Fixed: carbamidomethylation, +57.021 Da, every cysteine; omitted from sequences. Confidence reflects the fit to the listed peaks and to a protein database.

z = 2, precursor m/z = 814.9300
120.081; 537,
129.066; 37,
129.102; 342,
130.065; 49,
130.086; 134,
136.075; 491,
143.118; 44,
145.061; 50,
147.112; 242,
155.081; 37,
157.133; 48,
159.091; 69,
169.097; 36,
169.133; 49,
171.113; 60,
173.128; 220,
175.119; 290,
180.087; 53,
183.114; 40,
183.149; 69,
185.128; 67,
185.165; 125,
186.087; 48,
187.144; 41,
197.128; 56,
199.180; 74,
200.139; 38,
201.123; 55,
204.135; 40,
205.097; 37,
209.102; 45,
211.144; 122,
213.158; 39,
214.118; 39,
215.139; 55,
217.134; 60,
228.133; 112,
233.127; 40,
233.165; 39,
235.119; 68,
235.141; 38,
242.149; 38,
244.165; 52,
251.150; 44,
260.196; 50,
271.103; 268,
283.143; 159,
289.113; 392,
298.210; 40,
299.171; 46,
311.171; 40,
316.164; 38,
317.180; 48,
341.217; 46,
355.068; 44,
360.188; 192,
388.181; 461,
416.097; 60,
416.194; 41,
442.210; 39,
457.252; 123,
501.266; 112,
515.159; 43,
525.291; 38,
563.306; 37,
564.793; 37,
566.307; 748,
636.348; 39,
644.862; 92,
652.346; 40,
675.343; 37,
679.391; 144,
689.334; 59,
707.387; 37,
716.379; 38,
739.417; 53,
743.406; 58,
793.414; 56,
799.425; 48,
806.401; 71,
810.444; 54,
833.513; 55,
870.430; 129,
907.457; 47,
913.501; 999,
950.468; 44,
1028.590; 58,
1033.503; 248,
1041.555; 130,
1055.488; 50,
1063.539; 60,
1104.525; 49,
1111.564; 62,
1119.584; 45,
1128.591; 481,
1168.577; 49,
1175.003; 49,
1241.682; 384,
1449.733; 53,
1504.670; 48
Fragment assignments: [(175.119, "y1"), (566.307, "y4"), (679.391, "y5"), (913.501, "y7"), (457.252, "y7 2+"), (1041.555, "y8"), (1128.591, "y9"), (564.793, "y9 2+"), (1241.682, "y10"), (145.061, "b1"), (289.113, "b3"), (388.181, "b4"), (501.266, "b5"), (950.468, "b9"), (1063.539, "b10"), (799.425, "y6-NH3"), (1111.564, "y9-NH3"), (271.103, "b3-H2O"), (360.188, "a4"), (173.128, "LS-CO internal"), (183.114, "LS-H2O internal"), (183.149, "LP-CO internal"), (185.165, "VL-CO internal"), (201.123, "LS internal"), (211.144, "LP internal"), (213.158, "VL internal"), (235.119, "PH internal"), (251.150, "HL internal"), (120.081, "imm(F)")]
Putative peptide: (+43.01)-TSGVLSQPHLPFFR (99%)
Calculated mass: 1627.8471 Da | Mass error: -1.0 ppm

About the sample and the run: The biological material was derived from Homo sapiens. Peptides were produced with trypsin as the protease. Fragmentation was done with HCD.